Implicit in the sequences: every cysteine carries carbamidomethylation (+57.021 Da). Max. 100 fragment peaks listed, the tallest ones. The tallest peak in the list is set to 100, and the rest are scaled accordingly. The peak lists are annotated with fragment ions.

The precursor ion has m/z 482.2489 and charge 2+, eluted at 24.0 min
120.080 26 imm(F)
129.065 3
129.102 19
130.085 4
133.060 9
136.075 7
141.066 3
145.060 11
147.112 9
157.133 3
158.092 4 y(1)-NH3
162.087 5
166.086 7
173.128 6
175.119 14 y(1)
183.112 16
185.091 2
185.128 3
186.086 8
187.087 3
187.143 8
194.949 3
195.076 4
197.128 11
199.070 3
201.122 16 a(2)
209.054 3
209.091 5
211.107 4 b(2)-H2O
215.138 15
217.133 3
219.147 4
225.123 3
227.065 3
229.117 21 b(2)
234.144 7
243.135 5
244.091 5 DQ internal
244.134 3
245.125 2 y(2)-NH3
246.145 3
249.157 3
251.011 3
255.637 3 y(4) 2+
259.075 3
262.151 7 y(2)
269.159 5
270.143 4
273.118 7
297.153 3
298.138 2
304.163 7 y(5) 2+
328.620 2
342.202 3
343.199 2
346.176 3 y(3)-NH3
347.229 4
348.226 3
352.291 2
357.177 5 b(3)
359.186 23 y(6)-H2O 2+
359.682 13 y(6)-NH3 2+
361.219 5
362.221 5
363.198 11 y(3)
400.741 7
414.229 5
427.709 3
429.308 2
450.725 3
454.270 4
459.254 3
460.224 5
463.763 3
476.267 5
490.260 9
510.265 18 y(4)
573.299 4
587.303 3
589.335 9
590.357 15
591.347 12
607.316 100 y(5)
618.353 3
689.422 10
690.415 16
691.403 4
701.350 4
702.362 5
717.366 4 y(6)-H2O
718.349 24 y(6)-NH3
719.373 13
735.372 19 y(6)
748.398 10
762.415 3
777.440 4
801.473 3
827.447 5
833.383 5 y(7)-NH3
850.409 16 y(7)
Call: LDQPFTSR
Est. probability: 0.99
Modifications: none
Molecular formula: C42H66N12O14
Calculated monoisotopic mass: 962.4821 Da
Mass error: +1.1 ppm
Bonds covered: 7 of 7
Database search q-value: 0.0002
Protein's organism: Caenorhabditis elegans
Observed mass: 962.483 Da

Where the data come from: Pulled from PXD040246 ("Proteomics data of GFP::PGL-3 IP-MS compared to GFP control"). Sample origin: Caenorhabditis elegans. Conditions of this sample: material: embryos; treatment: heat stress (26 °C); extract: GFP-Trap immunoprecipitation. The sample was digested using trypsin. The peptide ions were fragmented by HCD; the mass spectrometer was Orbitrap Exploris 480.